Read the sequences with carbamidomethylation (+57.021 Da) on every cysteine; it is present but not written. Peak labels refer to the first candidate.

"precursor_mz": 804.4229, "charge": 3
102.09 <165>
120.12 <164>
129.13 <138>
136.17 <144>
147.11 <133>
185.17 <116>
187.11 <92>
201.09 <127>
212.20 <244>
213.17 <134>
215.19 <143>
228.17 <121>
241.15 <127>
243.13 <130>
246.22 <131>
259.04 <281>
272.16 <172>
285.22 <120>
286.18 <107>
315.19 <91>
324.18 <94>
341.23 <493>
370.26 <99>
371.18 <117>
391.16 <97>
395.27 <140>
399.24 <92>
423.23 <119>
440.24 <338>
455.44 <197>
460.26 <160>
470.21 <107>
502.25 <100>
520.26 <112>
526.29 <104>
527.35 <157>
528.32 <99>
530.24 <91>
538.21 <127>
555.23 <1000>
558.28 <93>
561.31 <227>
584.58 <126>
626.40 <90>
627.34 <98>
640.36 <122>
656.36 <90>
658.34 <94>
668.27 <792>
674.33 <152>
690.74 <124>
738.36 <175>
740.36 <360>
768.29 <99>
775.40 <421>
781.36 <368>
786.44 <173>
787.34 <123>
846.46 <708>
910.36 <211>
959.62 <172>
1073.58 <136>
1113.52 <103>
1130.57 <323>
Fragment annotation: y1 +K 147.11 | y2 +V 246.22 | y4 +DV 460.26 | y5 +T 561.31 | y6 +L 674.33 | y7 +T 775.40 | y8 +A 846.46 | y9 +L 959.62 | y10 +N 1073.58 | y11 +G 1130.57 | b2 +[Delta:H(2)C(2)]-AN 212.20 | b3 +E 341.23 | b4 +V 440.24 | b5 +D 555.23 | b6 +L 668.27 | b7 +L 781.36 | b8 +E 910.36 | y1-H2O 129.13 | y2-H2O 228.17 | y6-H2O 656.36 | b5-NH3 538.21
Interpretation: [Delta:H(2)C(2)]-ANEVDLLEEELGNLATLTDVVK
Confidence: highly likely, 90%
Mods: an acetaldehyde adduct on the N-terminus
Theoretical neutral mass: 2410.2479 Da
Matched intensity: 54%
Precursor neutral mass: 2410.247 Da
Residues whose order the peaks leave open: A1-N2, E9-L11, D19-V20

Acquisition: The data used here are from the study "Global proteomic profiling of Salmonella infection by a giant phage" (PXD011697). Digestion enzyme: trypsin. Instrument = Orbitrap Fusion Lumos. The fragment scans are low resolution (about ±0.5 m/z).